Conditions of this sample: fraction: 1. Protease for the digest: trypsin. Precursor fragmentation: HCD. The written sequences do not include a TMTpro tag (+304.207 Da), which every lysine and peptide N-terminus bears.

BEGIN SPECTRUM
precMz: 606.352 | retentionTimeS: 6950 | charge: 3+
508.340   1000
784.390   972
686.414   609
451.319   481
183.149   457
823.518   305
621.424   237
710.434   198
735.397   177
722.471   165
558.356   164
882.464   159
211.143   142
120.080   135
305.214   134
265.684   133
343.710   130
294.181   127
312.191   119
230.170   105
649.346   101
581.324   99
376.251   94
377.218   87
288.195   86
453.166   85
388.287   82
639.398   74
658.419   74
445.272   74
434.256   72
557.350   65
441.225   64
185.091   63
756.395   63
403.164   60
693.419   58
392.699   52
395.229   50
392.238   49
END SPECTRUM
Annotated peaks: int PI-CO = 183.149; int PI = 211.143; int PIT-H2O = 294.181; cleaved tag = 305.214; int PIT = 312.191; b1 = 376.251; b2-H3PO4 = 445.272; y1 = 451.319; y2 = 508.340; b3-H3PO4 = 558.356; y3 = 621.424; b4-H3PO4 = 686.414; y4 = 722.471; a4 = 756.395; b4 = 784.390; y5 = 823.518
Suggested sequence: AS[+79.9663]LQPITTLGK
Confidence: 98%
Close rivals: n/a
Mods: phosphorylation on S2
Elemental formula: C66[13C]14H140N15[15N]4O25P
Explained intensity: 69%
Backbone bonds with an ion: 7 of 10
Neutral mass: 1816.034 Da